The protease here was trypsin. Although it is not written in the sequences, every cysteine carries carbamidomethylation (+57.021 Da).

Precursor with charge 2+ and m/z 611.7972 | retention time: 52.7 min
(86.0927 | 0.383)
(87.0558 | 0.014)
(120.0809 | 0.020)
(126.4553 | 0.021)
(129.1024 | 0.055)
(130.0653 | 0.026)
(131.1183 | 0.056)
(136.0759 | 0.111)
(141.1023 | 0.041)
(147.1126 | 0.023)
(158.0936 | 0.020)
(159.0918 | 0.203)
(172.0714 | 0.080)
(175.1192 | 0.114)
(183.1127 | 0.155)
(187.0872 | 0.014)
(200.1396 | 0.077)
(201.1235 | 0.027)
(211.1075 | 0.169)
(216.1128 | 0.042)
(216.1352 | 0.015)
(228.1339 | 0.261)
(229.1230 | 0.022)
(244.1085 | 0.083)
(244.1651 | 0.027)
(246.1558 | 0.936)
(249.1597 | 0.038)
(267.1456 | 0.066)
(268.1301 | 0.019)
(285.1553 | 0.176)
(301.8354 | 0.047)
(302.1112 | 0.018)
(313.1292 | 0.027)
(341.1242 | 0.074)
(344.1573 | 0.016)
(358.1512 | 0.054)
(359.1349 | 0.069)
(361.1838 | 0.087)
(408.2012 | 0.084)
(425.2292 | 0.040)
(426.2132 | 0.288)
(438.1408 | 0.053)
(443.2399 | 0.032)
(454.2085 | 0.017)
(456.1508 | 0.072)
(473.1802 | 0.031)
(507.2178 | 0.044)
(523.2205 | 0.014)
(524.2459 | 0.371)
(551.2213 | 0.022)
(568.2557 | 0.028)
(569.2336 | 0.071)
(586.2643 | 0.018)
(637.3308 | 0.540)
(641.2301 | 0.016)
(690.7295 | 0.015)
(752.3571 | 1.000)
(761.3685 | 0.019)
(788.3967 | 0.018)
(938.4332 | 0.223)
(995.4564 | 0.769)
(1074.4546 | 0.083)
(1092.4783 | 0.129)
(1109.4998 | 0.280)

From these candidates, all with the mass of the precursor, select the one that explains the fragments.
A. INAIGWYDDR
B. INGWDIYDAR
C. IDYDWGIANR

B. Ion types: b and y; matched: 4 for A, 12 for B and 3 for C.

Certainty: very high
Peaks accounted for: 87.06 is imm N, 136.08 is imm Y, 158.09 is y1-NH3, 159.09 is imm W, 172.07 is int. NG, 175.12 is y1, 200.14 is a2, 211.11 is b2-NH3, 216.11 is int. GW-CO, 228.13 is b2, 244.11 is int. GW, 246.16 is y2, 267.15 is b3-H2O, 268.13 is b3-NH3, 285.16 is b3, 302.11 is int. WD, 344.16 is y3-NH3, 358.15 is int. NGW, 359.13 is int. GWD, 361.18 is y3, 454.21 is b4-NH3, 473.18 is int. NGWD, 507.22 is y4-NH3, 524.25 is y4, 568.26 is b5-H2O, 569.23 is b5-NH3, 586.26 is b5, 637.33 is y5, 752.36 is y6, 938.43 is y7, 995.46 is y8, 1092.48 is y9-NH3, 1109.50 is y9